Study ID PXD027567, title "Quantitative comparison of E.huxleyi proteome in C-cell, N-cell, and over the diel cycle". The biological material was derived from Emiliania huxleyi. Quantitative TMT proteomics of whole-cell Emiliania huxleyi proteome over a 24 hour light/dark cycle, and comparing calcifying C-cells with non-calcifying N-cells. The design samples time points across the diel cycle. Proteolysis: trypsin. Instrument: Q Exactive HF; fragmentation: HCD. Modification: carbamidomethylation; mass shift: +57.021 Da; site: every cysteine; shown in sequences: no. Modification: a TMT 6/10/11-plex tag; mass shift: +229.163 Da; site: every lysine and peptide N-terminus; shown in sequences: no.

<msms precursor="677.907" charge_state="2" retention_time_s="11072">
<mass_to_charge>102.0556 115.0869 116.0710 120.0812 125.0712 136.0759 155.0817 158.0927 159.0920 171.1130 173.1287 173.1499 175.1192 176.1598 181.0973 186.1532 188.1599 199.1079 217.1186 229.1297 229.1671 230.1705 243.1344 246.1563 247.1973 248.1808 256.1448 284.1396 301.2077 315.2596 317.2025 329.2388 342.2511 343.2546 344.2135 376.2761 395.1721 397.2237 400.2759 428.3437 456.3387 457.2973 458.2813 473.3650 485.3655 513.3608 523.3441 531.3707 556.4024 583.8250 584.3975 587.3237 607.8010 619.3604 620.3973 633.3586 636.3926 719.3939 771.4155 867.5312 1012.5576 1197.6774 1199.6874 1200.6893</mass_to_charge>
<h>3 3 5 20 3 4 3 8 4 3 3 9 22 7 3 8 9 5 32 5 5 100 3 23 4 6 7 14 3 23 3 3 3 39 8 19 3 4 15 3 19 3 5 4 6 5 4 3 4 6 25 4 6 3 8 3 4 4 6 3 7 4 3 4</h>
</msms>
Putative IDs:
  LLQPWLEAR: 99%
Modified residues: only the fixed ones
Calculated monoisotopic mass: 1353.7972 Da
Explained intensity: 51%
Bond coverage: 6 of 8
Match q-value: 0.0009
Neutral mass: 1353.799 Da
Stretches of unproven order: P4-W5, L6-E7
Matched peaks: 102.0556: imm. E, 158.0927: y1-NH3+, 159.0920: imm. W, 175.1192: y1+, 229.1297: y2-NH3+, 230.1705: tag ion, 246.1563: y2+, 315.2596: a1+, 343.2546: b1+, 397.2237: internal PWL, 428.3437: a2+, 456.3387: b2+, 556.4024: a3+, 584.3975: b3+, 771.4155: y6+, 867.5312: b5+, 1012.5576: y8+